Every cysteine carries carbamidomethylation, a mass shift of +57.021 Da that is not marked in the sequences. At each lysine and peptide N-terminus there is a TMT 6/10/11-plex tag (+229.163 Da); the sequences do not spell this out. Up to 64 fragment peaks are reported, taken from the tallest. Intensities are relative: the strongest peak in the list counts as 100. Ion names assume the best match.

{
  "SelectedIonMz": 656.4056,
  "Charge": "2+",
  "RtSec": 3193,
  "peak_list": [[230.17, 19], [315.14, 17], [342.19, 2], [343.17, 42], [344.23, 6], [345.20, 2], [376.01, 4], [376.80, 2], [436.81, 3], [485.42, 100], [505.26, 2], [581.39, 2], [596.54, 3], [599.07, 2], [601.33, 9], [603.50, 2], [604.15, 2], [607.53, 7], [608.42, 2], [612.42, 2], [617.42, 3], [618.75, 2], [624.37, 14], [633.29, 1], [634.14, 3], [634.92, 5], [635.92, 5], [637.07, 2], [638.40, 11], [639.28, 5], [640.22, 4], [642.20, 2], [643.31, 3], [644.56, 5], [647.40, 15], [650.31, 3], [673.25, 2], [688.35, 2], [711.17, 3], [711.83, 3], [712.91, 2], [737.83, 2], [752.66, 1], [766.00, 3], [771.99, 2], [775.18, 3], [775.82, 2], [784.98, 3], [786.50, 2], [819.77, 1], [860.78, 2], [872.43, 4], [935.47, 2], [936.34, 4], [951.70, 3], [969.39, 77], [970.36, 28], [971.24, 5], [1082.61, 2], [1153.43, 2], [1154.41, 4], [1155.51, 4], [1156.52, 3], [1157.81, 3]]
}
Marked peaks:
* 376.01 = y1
* 601.33 = y3
* 872.43 = y6
* 436.81 = y6^2
* 969.39 = y7
* 485.42 = y7^2
* 343.17 = b1
* 624.37 = b4
* 711.17 = b5
* 936.34 = b7
* 315.14 = a1
* 647.40 = parent-H2O^2
* 970.36 = y7+i
Peptide: LPPSSPQK
Match probability: 0.98
Competing matches: -
Mods: only the fixed ones
Mass error: +0.2 ppm
Matched intensity: 66%
Bond coverage: 5 of 7
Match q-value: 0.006
Order not fixed by the main ion series: P3-S4, P6-Q7

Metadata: Species in the dataset: Homo sapiens and Mus musculus. Experimental condition: material: hippocampus; tmt channels: Ubqln2 knockout and wild type littermates mixed; method: TMT10-plex SPS-MS3, Orbitrap Fusion; fraction: 12. Proteins were proteolysed with trypsin. Fragmentation was carried out by CID. Low-resolution MS/MS; allow 0.5 m/z on fragment masses.